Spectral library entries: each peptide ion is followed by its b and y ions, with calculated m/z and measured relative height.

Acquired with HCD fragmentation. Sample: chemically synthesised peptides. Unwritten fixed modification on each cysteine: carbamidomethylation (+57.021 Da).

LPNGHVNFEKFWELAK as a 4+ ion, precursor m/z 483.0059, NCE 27
147.113(4) [y1]
211.144(2) [b2]
218.150(3) [y2]
260.137(1) [b5^2]
309.672(1) [b6^2]
323.682(1) [y5^2]
331.234(2) [y3]
366.693(1) [b7^2]
397.216(1) [y6^2]
399.882(1) [y9^3]
428.556(1) [b11^3]
440.227(1) [b8^2]
460.277(2) [y4]
461.263(2) [y7^2]
470.919(1) [y11^3]
504.749(1) [b9^2]
516.605(2) [y12^3]
519.267(3) [b5]
525.785(1) [y8^2]
533.597(1) [b13^3]
535.612(2) [y13^3]
568.796(1) [b10^2]
571.291(1) [b14^3]
573.626(18) [y14^3]
594.970(1) [b15^3]
599.319(4) [y9^2]
605.977(100) [y15^3]
618.336(1) [b6]
642.330(1) [b11^2]
646.356(5) [y5]
656.340(6) [y10^2]
705.874(3) [y11^2]
732.379(1) [b7]
735.370(1) [b12^2]
774.404(2) [y12^2]
793.424(5) [y6]
799.891(2) [b13^2]
802.915(6) [y13^2]
856.433(1) [b14^2]
859.936(5) [y14^2]
921.519(2) [y7]
1008.490(1) [b9]
1050.562(1) [y8]
1197.630(1) [y9]
1311.673(1) [y10]

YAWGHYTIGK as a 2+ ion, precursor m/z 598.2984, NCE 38
147.113(35) [y1]
204.134(100) [y2]
235.108(23) [b2]
317.218(25) [y3]
359.698(19) [y6^2]
388.208(13) [y7^2]
418.266(37) [y4]
421.187(2) [b3]
478.208(8) [b4]
481.248(10) [y8^2]
516.767(7) [y9^2]
581.329(43) [y5]
615.267(24) [b5]
718.388(18) [y6]
775.410(48) [y7]
778.331(8) [b6]
879.378(6) [b7]
961.489(17) [y8]
992.462(1) [b8]
1032.526(7) [y9]

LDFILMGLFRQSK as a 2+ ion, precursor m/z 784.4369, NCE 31
147.113(13) [y1]
229.118(17) [b2]
376.187(96) [b3]
489.271(42) [b4]
518.305(9) [y4]
540.305(16) [y9^2]
596.847(14) [y10^2]
602.355(15) [b5]
665.373(17) [y5]
670.381(45) [y11^2]
727.895(7) [y12^2]
733.395(9) [b6]
835.478(94) [y7]
966.519(100) [y8]
1079.603(88) [y9]
1192.687(11) [y10]

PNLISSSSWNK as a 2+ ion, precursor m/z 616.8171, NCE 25
147.113(41) [y1]
212.103(70) [b2]
261.156(17) [y2]
325.187(90) [b3]
438.271(33) [b4]
447.235(8) [y3]
525.303(9) [b5]
534.267(17) [y4]
568.291(13) [y10^2]
612.335(28) [b6]
621.299(21) [y5]
708.331(31) [y6]
795.363(100) [y7]
908.447(49) [y8]
1021.531(36) [y9]
1135.574(22) [y10]

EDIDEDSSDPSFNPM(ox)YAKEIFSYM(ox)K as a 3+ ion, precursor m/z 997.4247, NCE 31
147.113(6) [y1]
245.077(100) [b2]
294.148(24) [y2]
358.161(12) [b3]
457.212(9) [y3]
473.188(17) [b4]
544.244(17) [y4]
602.230(5) [b5]
691.312(16) [y5]
717.257(4) [b6]
770.365(15) [y12^2]
804.396(5) [y6]
827.386(5) [y13^2]
900.920(3) [y14^2]
933.439(9) [y7]
944.436(2) [y15^2]
992.963(30) [y16^2]
1006.348(1) [b9]
1050.476(4) [y17^2]
1061.534(5) [y8]
1093.992(2) [y18^2]
1132.571(5) [y9]
1137.508(3) [y19^2]
1195.022(2) [y20^2]
1259.543(2) [y21^2]
1295.634(6) [y10]
1317.057(3) [y22^2]
1442.669(2) [y11]
1539.722(10) [y12]
1653.765(2) [y13]

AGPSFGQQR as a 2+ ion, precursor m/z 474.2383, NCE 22
129.066(2) [b2]
175.119(1) [y1]
226.119(1) [b3]
303.178(1) [y2]
313.151(3) [b4]
318.167(1) [y5^2]
361.683(1) [y6^2]
410.209(100) [y7^2]
431.236(2) [y3]
438.720(18) [y8^2]
460.219(4) [b5]
488.258(17) [y4]
517.241(1) [b6]
635.326(9) [y5]
645.299(1) [b7]
722.358(5) [y6]
773.358(1) [b8]
819.411(2) [y7]
876.432(1) [y8]

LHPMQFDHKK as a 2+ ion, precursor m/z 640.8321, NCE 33
147.113(3) [y1]
251.150(100) [b2]
275.208(3) [y2]
348.203(1) [b3]
412.267(14) [y3]
515.761(10) [y8^2]
527.294(2) [y4]
567.779(1) [b9^2]
584.290(7) [y9^2]
674.362(2) [y5]
802.421(3) [y6]
869.397(2) [b7]
933.461(4) [y7]
1006.456(1) [b8]
1030.514(97) [y8]

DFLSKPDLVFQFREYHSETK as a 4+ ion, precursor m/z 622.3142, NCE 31
147.113(13) [y1]
248.160(10) [y2]
263.103(31) [b2]
376.187(4) [b3]
382.682(4) [y6^2]
464.235(6) [y4]
491.237(4) [y11^3]
591.314(3) [b5]
598.788(6) [y9^2]
601.294(8) [y5]
632.648(10) [y15^3]
662.818(13) [y10^2]
675.346(15) [y16^3]
704.018(3) [b17^3]
704.357(18) [y17^3]
736.352(50) [y11^2]
742.051(41) [y18^3]
785.886(16) [y12^2]
803.393(8) [b7]
842.428(10) [y13^2]
899.942(5) [y14^2]
916.477(9) [b8]
948.468(100) [y15^2]

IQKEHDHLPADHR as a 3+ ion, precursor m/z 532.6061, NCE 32
175.119(5) [y1]
242.150(14) [b2]
298.151(26) [y5^2]
312.178(75) [y2]
354.693(3) [y6^2]
427.205(3) [y3]
444.720(17) [b7^2]
501.262(30) [b8^2]
549.265(4) [y9^2]
595.295(100) [y5]
613.787(4) [y10^2]
642.820(14) [b11^2]
677.834(36) [y11^2]
708.379(5) [y6]
741.863(5) [y12^2]
888.432(14) [b7]
1001.516(12) [b8]

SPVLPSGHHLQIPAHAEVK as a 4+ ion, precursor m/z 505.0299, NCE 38
147.113(33) [y1]
185.092(73) [b2]
246.181(34) [y2]
284.160(60) [b3]
292.164(12) [y5^2]
375.224(8) [y3]
376.208(21) [y7^2]
397.245(9) [b4]
414.903(2) [y11^3]
446.261(30) [y4]
540.958(7) [y15^3]
577.309(10) [b11^2]
583.320(28) [y5]
621.851(8) [y11^2]
624.336(7) [b18^3]
654.357(16) [y6]
690.381(2) [y12^2]
751.410(100) [y7]
762.408(12) [y14^2]
810.934(13) [y15^2]
864.494(12) [y8]
992.552(8) [y9]
1105.636(11) [y10]
1242.695(6) [y11]

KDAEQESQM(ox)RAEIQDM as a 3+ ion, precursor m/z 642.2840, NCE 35
150.058(100) [y1]
244.129(38) [b2]
265.085(75) [y2]
315.166(15) [b3]
444.209(22) [b4]
572.267(18) [b5]
610.272(8) [b10^2]
645.791(12) [b11^2]
701.310(27) [b6]
710.312(80) [b12^2]
766.854(28) [b13^2]
830.883(16) [b14^2]
888.397(10) [b15^2]

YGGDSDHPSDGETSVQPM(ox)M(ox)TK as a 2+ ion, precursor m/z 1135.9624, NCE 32
147.113(4) [y1]
248.160(6) [y2]
395.196(14) [y3]
542.231(4) [y4]
595.199(9) [b6]
639.284(84) [y5]
732.258(100) [b7]
767.343(7) [y6]
829.311(6) [b8]
838.866(8) [y15^2]
916.343(4) [b9]
939.896(8) [y17^2]
1031.370(37) [b10]
1054.491(11) [y9]
1088.392(4) [b11]
1217.434(13) [b12]
1240.555(13) [y11]
1318.482(6) [b13]
1405.514(7) [b14]
1504.582(22) [b15]
1539.667(24) [y14]
1632.641(71) [b16]